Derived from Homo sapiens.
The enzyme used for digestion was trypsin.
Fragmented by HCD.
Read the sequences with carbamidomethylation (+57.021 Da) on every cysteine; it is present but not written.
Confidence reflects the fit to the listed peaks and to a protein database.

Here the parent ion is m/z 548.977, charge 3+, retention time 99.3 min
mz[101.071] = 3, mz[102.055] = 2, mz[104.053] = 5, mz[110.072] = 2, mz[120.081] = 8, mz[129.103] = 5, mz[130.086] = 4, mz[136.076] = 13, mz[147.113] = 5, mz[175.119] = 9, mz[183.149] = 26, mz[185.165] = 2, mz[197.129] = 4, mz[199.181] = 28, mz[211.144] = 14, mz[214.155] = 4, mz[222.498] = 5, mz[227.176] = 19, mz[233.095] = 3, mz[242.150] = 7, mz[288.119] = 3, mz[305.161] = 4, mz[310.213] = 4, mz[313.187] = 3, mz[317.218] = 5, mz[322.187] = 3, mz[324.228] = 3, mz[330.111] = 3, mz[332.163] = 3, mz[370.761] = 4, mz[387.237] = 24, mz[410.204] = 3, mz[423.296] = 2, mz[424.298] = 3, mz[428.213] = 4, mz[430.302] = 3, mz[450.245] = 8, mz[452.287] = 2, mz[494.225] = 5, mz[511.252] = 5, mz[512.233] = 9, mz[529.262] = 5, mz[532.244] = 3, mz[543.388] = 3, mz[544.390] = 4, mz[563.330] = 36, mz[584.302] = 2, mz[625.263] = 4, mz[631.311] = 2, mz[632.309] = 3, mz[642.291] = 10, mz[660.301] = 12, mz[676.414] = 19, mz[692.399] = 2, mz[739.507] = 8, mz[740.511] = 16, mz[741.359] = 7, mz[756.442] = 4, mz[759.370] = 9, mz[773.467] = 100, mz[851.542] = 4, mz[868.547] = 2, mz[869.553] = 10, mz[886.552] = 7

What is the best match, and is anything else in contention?
QLADTMVLPIIQFR
Probability: 0.99

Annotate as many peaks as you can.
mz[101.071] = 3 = a1, mz[102.055] = 2 = unassigned, mz[104.053] = 5 = Imm-M, mz[110.072] = 2 = unassigned, mz[120.081] = 8 = Imm-F, mz[129.103] = 5 = unassigned, mz[130.086] = 4 = unassigned, mz[136.076] = 13 = unassigned, mz[147.113] = 5 = unassigned, mz[175.119] = 9 = y1, mz[183.149] = 26 = internal LP-CO, mz[185.165] = 2 = unassigned, mz[197.129] = 4 = unassigned, mz[199.181] = 28 = internal II-CO, mz[211.144] = 14 = internal LP, mz[214.155] = 4 = a2, mz[222.498] = 5 = unassigned, mz[227.176] = 19 = internal II, mz[233.095] = 3 = internal TM, mz[242.150] = 7 = b2, mz[288.119] = 3 = internal ADT, mz[305.161] = 4 = y2-NH3, mz[310.213] = 4 = internal VLP, mz[313.187] = 3 = b3, mz[317.218] = 5 = unassigned, mz[322.187] = 3 = y2, mz[324.228] = 3 = internal LPI, mz[330.111] = 3 = unassigned, mz[332.163] = 3 = internal TMV, mz[370.761] = 4 = unassigned, mz[387.237] = 24 = y6(2+), mz[410.204] = 3 = b4-H2O, mz[423.296] = 2 = internal VLPI, mz[424.298] = 3 = unassigned, mz[428.213] = 4 = b4, mz[430.302] = 3 = unassigned, mz[450.245] = 8 = y3, mz[452.287] = 2 = internal PIIQ, mz[494.225] = 5 = unassigned, mz[511.252] = 5 = b5-H2O, mz[512.233] = 9 = b5-NH3, mz[529.262] = 5 = b5, mz[532.244] = 3 = unassigned, mz[543.388] = 3 = unassigned, mz[544.390] = 4 = unassigned, mz[563.330] = 36 = y4, mz[584.302] = 2 = unassigned, mz[625.263] = 4 = unassigned, mz[631.311] = 2 = unassigned, mz[632.309] = 3 = a6, mz[642.291] = 10 = b6-H2O, mz[660.301] = 12 = b6, mz[676.414] = 19 = y5, mz[692.399] = 2 = unassigned, mz[739.507] = 8 = unassigned, mz[740.511] = 16 = unassigned, mz[741.359] = 7 = b7-H2O, mz[756.442] = 4 = y6-NH3, mz[759.370] = 9 = b7, mz[773.467] = 100 = y6, mz[851.542] = 4 = unassigned, mz[868.547] = 2 = unassigned, mz[869.553] = 10 = unassigned, mz[886.552] = 7 = y7

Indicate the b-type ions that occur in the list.
b2, b3, b4, b5, b6 and b7.

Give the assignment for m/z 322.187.
The peak at m/z 322.187 is the ion y2, which here means the last 2 residues (FR), charge 1+.